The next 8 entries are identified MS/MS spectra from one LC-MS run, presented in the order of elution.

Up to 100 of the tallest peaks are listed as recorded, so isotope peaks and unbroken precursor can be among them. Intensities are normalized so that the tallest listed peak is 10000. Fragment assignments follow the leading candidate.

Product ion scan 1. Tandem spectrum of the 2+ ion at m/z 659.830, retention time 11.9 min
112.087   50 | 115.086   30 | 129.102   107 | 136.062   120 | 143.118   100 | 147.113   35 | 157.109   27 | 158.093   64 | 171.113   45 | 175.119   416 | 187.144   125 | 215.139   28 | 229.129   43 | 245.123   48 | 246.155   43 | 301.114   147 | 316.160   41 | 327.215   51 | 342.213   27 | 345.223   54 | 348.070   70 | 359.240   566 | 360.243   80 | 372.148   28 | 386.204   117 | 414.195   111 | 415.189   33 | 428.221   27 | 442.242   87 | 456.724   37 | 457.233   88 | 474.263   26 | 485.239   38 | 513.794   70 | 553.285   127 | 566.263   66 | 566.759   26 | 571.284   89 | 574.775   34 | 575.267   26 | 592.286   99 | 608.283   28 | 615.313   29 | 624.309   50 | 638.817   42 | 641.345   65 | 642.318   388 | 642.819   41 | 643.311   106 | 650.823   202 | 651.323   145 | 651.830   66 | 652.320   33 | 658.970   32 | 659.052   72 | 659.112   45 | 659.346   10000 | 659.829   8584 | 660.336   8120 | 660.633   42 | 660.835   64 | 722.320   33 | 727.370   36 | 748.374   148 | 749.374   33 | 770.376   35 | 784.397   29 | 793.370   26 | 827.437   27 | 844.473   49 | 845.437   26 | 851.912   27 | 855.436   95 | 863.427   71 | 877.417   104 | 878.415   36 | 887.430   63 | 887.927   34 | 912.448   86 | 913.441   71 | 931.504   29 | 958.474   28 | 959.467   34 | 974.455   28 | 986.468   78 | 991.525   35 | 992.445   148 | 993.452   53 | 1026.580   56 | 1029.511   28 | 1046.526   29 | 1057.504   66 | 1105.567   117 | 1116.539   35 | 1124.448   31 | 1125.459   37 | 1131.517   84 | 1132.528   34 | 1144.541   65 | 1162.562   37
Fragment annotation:
| m/z | ion |
|---|---|
| 175.119 | y1 +R |
| 592.286 | y6 |
| 748.374 | y8 +GV |
| 877.417 | y9 +E |
| 992.445 | y10 +D |
| 574.775 | y11++ +R |
| 624.309 | y12++ +V |
| 171.113 | b2 +AV |
| 327.215 | b3 +R |
| 442.242 | b4 +D |
| 571.284 | b5 +E |
| 727.370 | b7 +GV |
| 784.397 | b8 +G |
| 855.436 | b9 +A |
| 428.221 | b9++ |
| 986.468 | b10 +M |
| 1057.504 | b11 +A |
| 1144.541 | b12 +S |
| 157.109 | y1-H2O |
| 158.093 | y1-NH3 |
| 245.123 | y2-NH3 |
| 316.160 | y3-NH3 |
| 575.267 | y6-NH3 |
| 1131.517 | y11-NH3 |
| 566.263 | y11-NH3++ |
| 615.313 | y12-H2O++ |
| 143.118 | a2 |
| 827.437 | a9 |
| 958.474 | a10 |
| 1029.511 | a11 |
| 1116.539 | a12 |
| 650.823 | parent-H2O++ |
| 659.829 | parent++ |
| 112.087 | immonium R-NH3 |
| 566.759 | y11-NH3++ 13C |
| 651.323 | parent-H2O++ 13C |
| 651.830 | parent-H2O++ 13C2 |
| 660.336 | parent++ 13C |
| 660.835 | parent++ 13C2 |
| 749.374 | y8 13C |
| 878.415 | y9 13C |
| 993.452 | y10 13C |
| 1132.528 | y11-NH3 13C |
ID: AVRDEGVGAMASR
ID confidence: near certain
Alternative assignments: none found

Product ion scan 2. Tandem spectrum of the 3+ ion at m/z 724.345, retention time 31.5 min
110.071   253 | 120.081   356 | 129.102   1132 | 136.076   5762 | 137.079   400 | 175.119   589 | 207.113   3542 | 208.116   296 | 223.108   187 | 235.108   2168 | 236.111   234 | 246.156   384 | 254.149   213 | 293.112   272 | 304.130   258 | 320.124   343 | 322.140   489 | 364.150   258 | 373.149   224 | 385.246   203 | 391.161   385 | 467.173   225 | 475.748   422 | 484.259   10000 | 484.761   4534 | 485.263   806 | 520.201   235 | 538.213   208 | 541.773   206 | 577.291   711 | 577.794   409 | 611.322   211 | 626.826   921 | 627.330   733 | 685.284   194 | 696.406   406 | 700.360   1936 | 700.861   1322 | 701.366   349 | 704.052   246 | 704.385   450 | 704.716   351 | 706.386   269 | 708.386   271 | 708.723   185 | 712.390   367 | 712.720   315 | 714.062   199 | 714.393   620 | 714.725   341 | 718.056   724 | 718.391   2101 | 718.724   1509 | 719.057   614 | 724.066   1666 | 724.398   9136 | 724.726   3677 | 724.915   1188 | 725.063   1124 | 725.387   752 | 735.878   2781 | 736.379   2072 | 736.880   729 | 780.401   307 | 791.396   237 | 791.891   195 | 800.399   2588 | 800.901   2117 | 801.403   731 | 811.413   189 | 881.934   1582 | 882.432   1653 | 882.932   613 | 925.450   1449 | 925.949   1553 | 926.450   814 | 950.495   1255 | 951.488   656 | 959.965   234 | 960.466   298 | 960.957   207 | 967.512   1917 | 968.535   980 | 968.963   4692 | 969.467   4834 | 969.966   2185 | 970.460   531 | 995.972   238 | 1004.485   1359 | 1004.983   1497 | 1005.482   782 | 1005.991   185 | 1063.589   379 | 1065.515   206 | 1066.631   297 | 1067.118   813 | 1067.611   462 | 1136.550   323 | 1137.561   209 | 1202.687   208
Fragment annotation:
| m/z | ion |
|---|---|
| 175.119 | y1 +R |
| 967.512 | y7 |
| 484.259 | y7++ |
| 541.773 | y8++ +D |
| 577.291 | y9++ +A |
| 626.826 | y10++ +V |
| 700.360 | y11++ +F |
| 735.878 | y12++ +A |
| 800.399 | y13++ +E |
| 881.934 | y14++ +Y |
| 925.450 | y15++ +S |
| 968.963 | y16++ +S |
| 1004.485 | y17++ +A |
| 235.108 | b2 +YA |
| 322.140 | b3 +S |
| 475.748 | y7-NH3++ |
| 1065.515 | y8-NH3 |
| 1136.550 | y9-NH3 |
| 791.396 | y13-H2O++ |
| 959.965 | y16-H2O++ |
| 995.972 | y17-NH3++ |
| 304.130 | b3-H2O |
| 391.161 | b4-H2O |
| 207.113 | a2 |
| 293.112 | internal YE |
| 364.150 | internal YEA |
| 120.081 | immonium F |
| 136.076 | immonium Y |
| 137.079 | immonium Y 13C |
| 208.116 | a2 13C |
| 236.111 | b2 13C |
| 484.761 | y7++ 13C |
| 485.263 | y7++ 13C2 |
| 577.794 | y9++ 13C |
| 627.330 | y10++ 13C |
| 700.861 | y11++ 13C |
| 701.366 | y11++ 13C2 |
| 736.379 | y12++ 13C |
| 736.880 | y12++ 13C2 |
| 791.891 | y13-H2O++ 13C |
| 800.901 | y13++ 13C |
| 801.403 | y13++ 13C2 |
| 882.432 | y14++ 13C |
| 882.932 | y14++ 13C2 |
| 925.949 | y15++ 13C |
| 926.450 | y15++ 13C2 |
| 960.466 | y16-H2O++ 13C |
| 969.467 | y16++ 13C |
| 969.966 | y16++ 13C2 |
| 970.460 | y16++ 13C3 |
| 1004.983 | y17++ 13C |
| 1005.482 | y17++ 13C2 |
| 1005.991 | y17++ 13C3 |
| 1137.561 | y9-NH3 13C |
ID: YASSYEAFVADPQYRFTR
ID confidence: near certain
Alternative assignments: none found

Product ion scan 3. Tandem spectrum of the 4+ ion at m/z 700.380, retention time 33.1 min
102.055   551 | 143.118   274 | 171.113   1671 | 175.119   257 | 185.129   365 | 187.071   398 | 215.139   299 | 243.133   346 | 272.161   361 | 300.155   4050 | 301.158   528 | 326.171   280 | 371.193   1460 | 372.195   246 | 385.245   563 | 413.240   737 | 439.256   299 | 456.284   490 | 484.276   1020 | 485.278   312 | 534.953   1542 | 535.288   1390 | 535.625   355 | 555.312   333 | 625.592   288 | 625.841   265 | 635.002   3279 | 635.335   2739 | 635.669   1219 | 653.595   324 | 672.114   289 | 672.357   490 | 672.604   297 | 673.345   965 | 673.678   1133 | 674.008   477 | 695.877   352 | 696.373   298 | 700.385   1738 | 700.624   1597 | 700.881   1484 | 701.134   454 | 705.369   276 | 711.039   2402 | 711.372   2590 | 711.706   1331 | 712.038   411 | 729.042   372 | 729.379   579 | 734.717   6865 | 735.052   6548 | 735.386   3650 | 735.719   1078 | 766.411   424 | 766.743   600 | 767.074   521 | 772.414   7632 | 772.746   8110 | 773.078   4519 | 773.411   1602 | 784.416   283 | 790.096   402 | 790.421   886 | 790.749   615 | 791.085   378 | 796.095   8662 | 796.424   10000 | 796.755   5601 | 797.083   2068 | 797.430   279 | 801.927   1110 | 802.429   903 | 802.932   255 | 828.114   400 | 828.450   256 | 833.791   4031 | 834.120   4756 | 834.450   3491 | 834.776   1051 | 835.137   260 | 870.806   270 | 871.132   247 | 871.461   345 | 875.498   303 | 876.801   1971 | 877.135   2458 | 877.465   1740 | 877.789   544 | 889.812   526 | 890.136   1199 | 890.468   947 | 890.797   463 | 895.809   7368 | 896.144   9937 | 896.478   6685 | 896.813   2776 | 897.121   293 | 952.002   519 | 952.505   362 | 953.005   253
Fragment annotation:
| m/z | ion |
|---|---|
| 175.119 | y1 +R |
| 875.498 | y8 |
| 801.927 | y14++ |
| 534.953 | y14+++ |
| 952.002 | y17++ +GKD |
| 635.002 | y17+++ |
| 673.345 | y18+++ +D |
| 711.039 | y19+++ +L |
| 734.717 | y20+++ +A |
| 772.414 | y21+++ +L |
| 796.095 | y22+++ +A |
| 833.791 | y23+++ +L |
| 625.592 | y23++++ |
| 876.801 | y24+++ +E |
| 895.809 | y25+++ +G |
| 171.113 | b2 +IG |
| 300.155 | b3 +E |
| 413.240 | b4 +L |
| 484.276 | b5 +A |
| 143.118 | a2 |
| 272.161 | a3 |
| 385.245 | a4 |
| 456.284 | a5 |
| 695.877 | parent-H2O++++ |
| 185.129 | internal LA |
| 187.071 | internal GE |
| 215.139 | internal EL-CO |
| 243.133 | internal EL |
| 371.193 | internal GELA |
| 102.055 | immonium E |
| 301.158 | b3 13C |
| 372.195 | internal GELA 13C |
| 485.278 | b5 13C |
| 535.288 | y14+++ 13C |
| 535.625 | y14+++ 13C2 |
| 625.841 | y23++++ 13C |
| 635.335 | y17+++ 13C |
| 635.669 | y17+++ 13C2 |
| 673.678 | y18+++ 13C |
| 674.008 | y18+++ 13C2 |
| 711.372 | y19+++ 13C |
| 711.706 | y19+++ 13C2 |
| 712.038 | y19+++ 13C3 |
| 735.052 | y20+++ 13C |
| 735.386 | y20+++ 13C2 |
| 735.719 | y20+++ 13C3 |
| 772.746 | y21+++ 13C |
| 773.078 | y21+++ 13C2 |
| 773.411 | y21+++ 13C3 |
| 796.424 | y22+++ 13C |
| 796.755 | y22+++ 13C2 |
| 797.083 | y22+++ 13C3 |
| 802.429 | y14++ 13C |
| 802.932 | y14++ 13C2 |
| 834.120 | y23+++ 13C |
| 834.450 | y23+++ 13C2 |
| 877.135 | y24+++ 13C |
| 877.465 | y24+++ 13C2 |
| 896.144 | y25+++ 13C |
| 896.478 | y25+++ 13C2 |
| 896.813 | y25+++ 13C3 |
| 952.505 | y17++ 13C |
| 953.005 | y17++ 13C2 |
ID: IGELALALDGKDGRGWRDTAIQSLSR
ID confidence: near certain
Alternative assignments: none found

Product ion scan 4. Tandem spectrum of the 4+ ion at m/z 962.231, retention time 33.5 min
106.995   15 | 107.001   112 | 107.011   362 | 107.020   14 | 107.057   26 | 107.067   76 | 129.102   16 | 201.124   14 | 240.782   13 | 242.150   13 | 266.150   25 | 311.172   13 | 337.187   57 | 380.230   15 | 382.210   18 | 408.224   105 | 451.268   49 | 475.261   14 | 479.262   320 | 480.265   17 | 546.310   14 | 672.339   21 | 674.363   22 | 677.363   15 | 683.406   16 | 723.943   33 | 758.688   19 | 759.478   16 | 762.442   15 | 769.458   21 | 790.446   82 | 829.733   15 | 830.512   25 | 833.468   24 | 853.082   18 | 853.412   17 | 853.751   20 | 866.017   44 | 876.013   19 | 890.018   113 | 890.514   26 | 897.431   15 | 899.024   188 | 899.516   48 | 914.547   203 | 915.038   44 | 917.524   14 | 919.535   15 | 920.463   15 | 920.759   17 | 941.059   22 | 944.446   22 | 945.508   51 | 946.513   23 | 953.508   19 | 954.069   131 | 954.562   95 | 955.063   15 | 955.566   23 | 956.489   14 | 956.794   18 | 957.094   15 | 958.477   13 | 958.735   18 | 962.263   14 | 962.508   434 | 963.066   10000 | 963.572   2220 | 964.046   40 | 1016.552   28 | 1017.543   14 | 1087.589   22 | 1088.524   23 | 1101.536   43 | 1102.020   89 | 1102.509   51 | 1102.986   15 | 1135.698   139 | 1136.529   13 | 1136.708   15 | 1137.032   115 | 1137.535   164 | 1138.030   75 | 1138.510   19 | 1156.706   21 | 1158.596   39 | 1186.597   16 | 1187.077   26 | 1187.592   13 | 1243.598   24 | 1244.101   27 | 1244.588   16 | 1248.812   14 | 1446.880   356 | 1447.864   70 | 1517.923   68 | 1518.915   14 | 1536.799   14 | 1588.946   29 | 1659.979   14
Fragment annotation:
| m/z | ion |
|---|---|
| 475.261 | y5 |
| 546.310 | y6 +A |
| 674.363 | y7 +Q |
| 945.508 | y10 +GTL |
| 1016.552 | y11 +A |
| 1087.589 | y12 +A |
| 1186.597 | b10 |
| 1243.598 | b21++ |
| 853.082 | b22+++ +A |
| 672.339 | y15-NH3++ |
| 1158.596 | a10 |
| 853.412 | b22+++ 13C |
| 853.751 | b22+++ 13C2 |
| 946.513 | y10 13C |
| 1187.592 | b10 13C |
| 1244.101 | b21++ 13C |
ID: ALSPDERNRFHSAKAWNDYINAMAAAGTLQAGGVSR
ID confidence: very likely
Alternative assignments: none found

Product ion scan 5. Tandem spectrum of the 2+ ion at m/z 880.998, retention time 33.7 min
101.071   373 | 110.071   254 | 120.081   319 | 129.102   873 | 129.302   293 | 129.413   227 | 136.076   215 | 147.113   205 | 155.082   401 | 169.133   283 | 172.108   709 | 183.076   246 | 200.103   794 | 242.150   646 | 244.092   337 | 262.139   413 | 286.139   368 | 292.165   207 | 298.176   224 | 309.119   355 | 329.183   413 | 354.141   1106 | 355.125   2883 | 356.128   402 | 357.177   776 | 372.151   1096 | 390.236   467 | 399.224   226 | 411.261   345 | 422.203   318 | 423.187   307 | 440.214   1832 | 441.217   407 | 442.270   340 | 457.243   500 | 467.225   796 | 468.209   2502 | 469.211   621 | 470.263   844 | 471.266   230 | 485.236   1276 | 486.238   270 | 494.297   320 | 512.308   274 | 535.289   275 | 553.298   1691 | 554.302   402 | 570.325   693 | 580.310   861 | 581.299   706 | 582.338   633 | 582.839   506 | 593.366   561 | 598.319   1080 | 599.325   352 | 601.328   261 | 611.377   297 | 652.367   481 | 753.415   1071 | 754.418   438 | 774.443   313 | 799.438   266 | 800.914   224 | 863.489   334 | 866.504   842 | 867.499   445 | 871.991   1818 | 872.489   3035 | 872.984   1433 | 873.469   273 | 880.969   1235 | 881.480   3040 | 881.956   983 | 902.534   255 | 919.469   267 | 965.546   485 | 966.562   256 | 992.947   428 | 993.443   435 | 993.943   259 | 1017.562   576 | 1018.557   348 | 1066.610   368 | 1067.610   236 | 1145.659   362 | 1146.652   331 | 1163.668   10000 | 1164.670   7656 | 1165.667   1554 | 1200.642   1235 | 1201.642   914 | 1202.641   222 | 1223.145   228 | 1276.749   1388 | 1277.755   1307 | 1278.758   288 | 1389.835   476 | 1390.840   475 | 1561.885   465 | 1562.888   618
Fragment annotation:
| m/z | ion |
|---|---|
| 147.113 | y1 +K |
| 262.139 | y2 +D |
| 390.236 | y3 +K |
| 553.298 | y4 +Y |
| 652.367 | y5 +V |
| 753.415 | y6 +T |
| 866.504 | y7 +I |
| 1066.610 | y9 +TV |
| 1163.668 | y10 +P |
| 582.338 | y10++ |
| 1276.749 | y11 +L |
| 1389.835 | y12 +L |
| 1561.885 | y14 +GD |
| 200.103 | b2 +QA |
| 372.151 | b4 +GD |
| 485.236 | b5 +L |
| 598.319 | b6 +L |
| 129.102 | y1-H2O |
| 535.289 | y4-H2O |
| 1145.659 | y10-H2O |
| 183.076 | b2-NH3 |
| 354.141 | b4-H2O |
| 355.125 | b4-NH3 |
| 467.225 | b5-H2O |
| 468.209 | b5-NH3 |
| 580.310 | b6-H2O |
| 581.299 | b6-NH3 |
| 101.071 | a1 |
| 172.108 | a2 |
| 457.243 | a5 |
| 570.325 | a6 |
| 871.991 | parent-H2O++ |
| 872.489 | parent-NH3++ |
| 244.092 | internal AGD |
| 286.139 | internal GDL |
| 292.165 | internal YK |
| 298.176 | internal PTV |
| 357.177 | internal AGDL |
| 399.224 | internal GDLL |
| 411.261 | internal LPTV |
| 512.308 | internal PTVIT |
| 611.377 | internal PTVITV |
| 136.076 | immonium Y |
| 356.128 | b4-NH3 13C |
| 469.211 | b5-NH3 13C |
| 486.238 | b5 13C |
| 554.302 | y4 13C |
| 582.839 | y10++ 13C |
| 599.325 | b6 13C |
| 754.418 | y6 13C |
| 872.984 | parent-NH3++ 13C |
| 1067.610 | y9 13C |
| 1164.670 | y10 13C |
| 1165.667 | y10 13C2 |
| 1277.755 | y11 13C |
| 1278.758 | y11 13C2 |
| 1390.840 | y12 13C |
| 1562.888 | y14 13C |
ID: QAGDLLPTVITVYKDK
ID confidence: near certain
Alternative assignments: none found

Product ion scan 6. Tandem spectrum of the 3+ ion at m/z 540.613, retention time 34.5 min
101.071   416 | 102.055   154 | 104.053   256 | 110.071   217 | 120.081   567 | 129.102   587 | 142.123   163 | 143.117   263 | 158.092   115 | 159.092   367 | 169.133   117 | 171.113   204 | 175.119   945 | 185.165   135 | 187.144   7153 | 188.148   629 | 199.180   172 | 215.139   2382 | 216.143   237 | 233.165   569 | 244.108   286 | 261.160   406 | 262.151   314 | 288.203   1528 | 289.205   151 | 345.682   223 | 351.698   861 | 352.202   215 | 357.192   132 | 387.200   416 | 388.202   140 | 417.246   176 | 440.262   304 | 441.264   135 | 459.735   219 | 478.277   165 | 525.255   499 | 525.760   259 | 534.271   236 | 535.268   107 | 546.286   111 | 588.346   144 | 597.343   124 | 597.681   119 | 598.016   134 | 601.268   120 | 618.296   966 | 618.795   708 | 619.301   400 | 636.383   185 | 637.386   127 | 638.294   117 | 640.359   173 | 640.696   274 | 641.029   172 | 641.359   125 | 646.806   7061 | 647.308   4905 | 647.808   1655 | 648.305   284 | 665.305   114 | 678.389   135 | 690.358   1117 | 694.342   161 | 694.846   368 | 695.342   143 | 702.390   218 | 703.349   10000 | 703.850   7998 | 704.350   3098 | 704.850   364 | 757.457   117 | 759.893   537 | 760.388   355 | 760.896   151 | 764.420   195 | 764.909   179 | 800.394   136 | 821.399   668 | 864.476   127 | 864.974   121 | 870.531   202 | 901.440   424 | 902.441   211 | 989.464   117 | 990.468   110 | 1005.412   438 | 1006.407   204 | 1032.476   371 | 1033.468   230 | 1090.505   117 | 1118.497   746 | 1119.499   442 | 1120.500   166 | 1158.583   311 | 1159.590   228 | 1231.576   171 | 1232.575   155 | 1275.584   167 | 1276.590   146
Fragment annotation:
| m/z | ion |
|---|---|
| 175.119 | y1 +R |
| 288.203 | y2 +L |
| 417.246 | y3 +E |
| 546.286 | y4 +E |
| 702.390 | y5 +R |
| 351.698 | y5++ |
| 459.735 | y7++ +TD |
| 525.255 | y8++ +M |
| 618.296 | y9++ +W |
| 646.806 | y10++ +G |
| 703.349 | y11++ +I |
| 759.893 | y12++ +L |
| 215.139 | b2 +TL |
| 158.092 | y1-NH3 |
| 800.394 | y6-NH3 |
| 901.440 | y7-NH3 |
| 1032.476 | y8-NH3 |
| 1275.584 | y10-NH3 |
| 638.294 | y10-NH3++ |
| 694.342 | y11-H2O++ |
| 187.144 | a2 |
| 143.117 | internal IG-CO |
| 171.113 | internal IG |
| 244.108 | internal GW |
| 357.192 | internal IGW |
| 102.055 | immonium E |
| 104.053 | immonium M |
| 159.092 | immonium W |
| 188.148 | a2 13C |
| 216.143 | b2 13C |
| 289.205 | y2 13C |
| 352.202 | y5++ 13C |
| 525.760 | y8++ 13C |
| 618.795 | y9++ 13C |
| 619.301 | y9++ 13C2 |
| 647.308 | y10++ 13C |
| 647.808 | y10++ 13C2 |
| 648.305 | y10++ 13C3 |
| 703.850 | y11++ 13C |
| 704.350 | y11++ 13C2 |
| 704.850 | y11++ 13C3 |
| 760.388 | y12++ 13C |
| 760.896 | y12++ 13C2 |
| 902.441 | y7-NH3 13C |
| 1276.590 | y10-NH3 13C |
ID: TLIGWMTDREELR
ID confidence: near certain
Alternative assignments: none found
Looks chimeric with: SRPVPVKEAAALYRLHELMFPDR, 5+, precursor 539.90. Ions: y3 387.200, b4 440.262, y4 534.271, b6 636.383, y5 665.305

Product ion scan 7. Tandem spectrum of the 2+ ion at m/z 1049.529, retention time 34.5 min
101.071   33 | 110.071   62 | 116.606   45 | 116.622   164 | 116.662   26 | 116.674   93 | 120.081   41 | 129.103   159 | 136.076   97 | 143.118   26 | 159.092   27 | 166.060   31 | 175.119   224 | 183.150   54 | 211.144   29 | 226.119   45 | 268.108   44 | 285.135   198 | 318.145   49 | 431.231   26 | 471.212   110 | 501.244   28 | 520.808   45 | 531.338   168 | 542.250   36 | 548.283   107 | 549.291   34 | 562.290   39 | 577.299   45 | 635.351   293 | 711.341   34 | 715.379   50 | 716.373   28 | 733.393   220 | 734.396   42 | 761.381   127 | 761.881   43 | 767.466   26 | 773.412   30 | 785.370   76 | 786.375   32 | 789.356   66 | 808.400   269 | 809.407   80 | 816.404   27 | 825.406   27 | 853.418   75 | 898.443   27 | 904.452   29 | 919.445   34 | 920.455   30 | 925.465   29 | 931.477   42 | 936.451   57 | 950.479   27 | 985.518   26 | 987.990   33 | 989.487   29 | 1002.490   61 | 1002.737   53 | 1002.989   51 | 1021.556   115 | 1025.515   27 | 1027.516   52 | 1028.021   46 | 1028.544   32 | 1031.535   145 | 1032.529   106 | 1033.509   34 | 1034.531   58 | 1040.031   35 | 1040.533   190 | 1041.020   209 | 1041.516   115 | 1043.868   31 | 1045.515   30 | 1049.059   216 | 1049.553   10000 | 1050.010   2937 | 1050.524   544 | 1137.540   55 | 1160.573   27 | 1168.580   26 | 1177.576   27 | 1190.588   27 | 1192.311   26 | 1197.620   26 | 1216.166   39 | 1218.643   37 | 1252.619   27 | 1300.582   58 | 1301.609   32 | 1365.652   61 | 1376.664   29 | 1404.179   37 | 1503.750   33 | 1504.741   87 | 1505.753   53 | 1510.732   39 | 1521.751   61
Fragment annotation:
| m/z | ion |
|---|---|
| 175.119 | y1 +R |
| 531.338 | y4 +SLR |
| 733.393 | y6 +SD |
| 1521.751 | y13 |
| 761.381 | y13++ |
| 825.406 | y14++ +Q |
| 925.465 | y16++ +SL |
| 577.299 | b5 |
| 773.412 | b7 +PV |
| 904.452 | b8 +M |
| 1365.652 | b12 |
| 715.379 | y6-H2O |
| 716.373 | y6-NH3 |
| 1177.576 | y10-NH3 |
| 1503.750 | y13-H2O |
| 1504.741 | y13-NH3 |
| 816.404 | y14-H2O++ |
| 318.145 | b3-H2O |
| 431.231 | b4-H2O |
| 1040.533 | parent-H2O++ |
| 1041.020 | parent-NH3++ |
| 101.071 | immonium Q |
| 120.081 | immonium F |
| 734.396 | y6 13C |
| 761.881 | y13++ 13C |
| 1041.516 | parent-NH3++ 13C |
| 1505.753 | y13-NH3 13C |
ID: FTSLQPVMQFADSDSLRR
ID confidence: near certain
Alternative assignments: none found

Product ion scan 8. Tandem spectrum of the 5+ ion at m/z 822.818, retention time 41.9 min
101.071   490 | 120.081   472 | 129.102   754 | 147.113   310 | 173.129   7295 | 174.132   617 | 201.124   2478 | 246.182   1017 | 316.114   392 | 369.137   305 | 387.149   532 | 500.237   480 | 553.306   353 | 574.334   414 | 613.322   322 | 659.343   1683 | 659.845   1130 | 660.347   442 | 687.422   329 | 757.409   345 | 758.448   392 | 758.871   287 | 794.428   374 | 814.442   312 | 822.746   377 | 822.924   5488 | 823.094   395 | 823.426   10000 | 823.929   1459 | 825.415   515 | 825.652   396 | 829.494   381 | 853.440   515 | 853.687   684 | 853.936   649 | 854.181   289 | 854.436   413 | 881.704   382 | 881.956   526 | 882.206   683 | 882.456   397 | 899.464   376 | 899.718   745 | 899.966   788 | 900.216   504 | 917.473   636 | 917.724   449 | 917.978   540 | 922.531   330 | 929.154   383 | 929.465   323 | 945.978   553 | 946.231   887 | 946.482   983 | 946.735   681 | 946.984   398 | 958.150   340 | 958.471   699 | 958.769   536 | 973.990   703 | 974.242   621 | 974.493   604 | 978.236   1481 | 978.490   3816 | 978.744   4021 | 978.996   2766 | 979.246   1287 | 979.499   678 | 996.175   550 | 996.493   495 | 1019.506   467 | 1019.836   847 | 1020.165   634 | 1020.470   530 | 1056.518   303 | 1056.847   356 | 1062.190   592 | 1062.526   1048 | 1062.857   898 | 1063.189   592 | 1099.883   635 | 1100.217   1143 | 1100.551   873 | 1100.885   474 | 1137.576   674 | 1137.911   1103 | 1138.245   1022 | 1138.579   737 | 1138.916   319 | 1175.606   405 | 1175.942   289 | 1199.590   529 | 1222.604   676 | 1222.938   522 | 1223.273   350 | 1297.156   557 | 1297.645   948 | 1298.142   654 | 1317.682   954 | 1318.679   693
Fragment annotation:
| m/z | ion |
|---|---|
| 147.113 | y1 +K |
| 246.182 | y2 +V |
| 574.334 | y5 +GRD |
| 687.422 | y6 +L |
| 758.448 | y7 +A |
| 829.494 | y8 +A |
| 553.306 | y10++ +FE |
| 1317.682 | y12 +PD |
| 659.343 | y12++ |
| 757.409 | y14++ +PV |
| 1019.506 | y29+++ |
| 1062.190 | y30+++ +Q |
| 1099.883 | y31+++ +L |
| 1137.576 | y32+++ +L |
| 201.124 | b2 +TV |
| 129.102 | y1-H2O |
| 173.129 | a2 |
| 316.114 | internal EDA |
| 387.149 | internal EDAA |
| 101.071 | immonium Q |
| 120.081 | immonium F |
| 174.132 | a2 13C |
| 659.845 | y12++ 13C |
| 660.347 | y12++ 13C2 |
| 1019.836 | y29+++ 13C |
| 1020.165 | y29+++ 13C2 |
| 1062.526 | y30+++ 13C |
| 1062.857 | y30+++ 13C2 |
| 1063.189 | y30+++ 13C3 |
| 1100.217 | y31+++ 13C |
| 1100.551 | y31+++ 13C2 |
| 1100.885 | y31+++ 13C3 |
| 1137.911 | y32+++ 13C |
| 1138.245 | y32+++ 13C2 |
| 1138.579 | y32+++ 13C3 |
| 1318.679 | y12 13C |
ID: TVEDAAILLQAISGHDRKDSTSANCPVPDFEAALGRDVK
ID confidence: very likely
Alternative assignments: none found

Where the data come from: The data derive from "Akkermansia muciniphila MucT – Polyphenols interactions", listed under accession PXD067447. Source species: Akkermansia muciniphila ATCC BAA-835. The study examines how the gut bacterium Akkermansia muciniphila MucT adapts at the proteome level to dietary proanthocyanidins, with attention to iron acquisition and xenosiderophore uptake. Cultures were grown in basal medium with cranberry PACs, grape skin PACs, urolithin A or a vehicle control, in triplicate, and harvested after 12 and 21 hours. Recorded for this sample: strain: MucT (ATCC BAA-835); material: cells; medium: basal medium; treatment: vehicle control; time: 12 h. The digesting enzyme was trypsin. Precursors were fragmented using HCD; instrument: Orbitrap Exploris 480.